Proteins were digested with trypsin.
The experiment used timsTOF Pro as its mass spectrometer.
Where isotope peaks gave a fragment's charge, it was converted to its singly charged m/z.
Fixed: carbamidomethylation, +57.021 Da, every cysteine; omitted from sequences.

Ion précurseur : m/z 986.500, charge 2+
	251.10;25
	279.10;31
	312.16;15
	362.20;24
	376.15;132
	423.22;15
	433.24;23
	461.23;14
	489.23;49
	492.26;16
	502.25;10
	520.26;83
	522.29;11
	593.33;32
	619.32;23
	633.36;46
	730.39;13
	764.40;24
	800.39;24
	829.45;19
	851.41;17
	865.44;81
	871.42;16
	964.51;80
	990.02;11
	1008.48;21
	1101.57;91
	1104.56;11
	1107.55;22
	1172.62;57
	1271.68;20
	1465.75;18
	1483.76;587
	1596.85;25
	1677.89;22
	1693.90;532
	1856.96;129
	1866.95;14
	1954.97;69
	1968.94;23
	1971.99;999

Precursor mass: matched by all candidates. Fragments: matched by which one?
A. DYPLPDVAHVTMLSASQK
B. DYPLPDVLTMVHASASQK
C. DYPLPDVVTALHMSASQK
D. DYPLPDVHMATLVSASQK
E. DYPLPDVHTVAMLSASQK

A, that is, DYPLPDVAHVTMLSASQK.

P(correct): 0.99
Annotated peaks: 362.20 -> y3, 433.24 -> y4, 520.26 -> y5, 633.36 -> y6, 764.40 -> y7, 865.44 -> y8, 964.51 -> y9, 1101.57 -> y10, 1172.62 -> y11, 1271.68 -> y12, 1483.76 -> y14, 1596.85 -> y15, 1693.90 -> y16, 1856.96 -> y17, 279.10 -> b2, 376.15 -> b3, 489.23 -> b4, 800.39 -> b7, 871.42 -> b8, 1008.48 -> b9, 1107.55 -> b10, 1465.75 -> y14-H2O, 251.10 -> a2, 1971.99 -> precursor, 312.16 -> int PDV, 423.22 -> int PLPD, 522.29 -> int PLPDV, 593.33 -> int PLPDVA, 619.32 -> int PDVAHV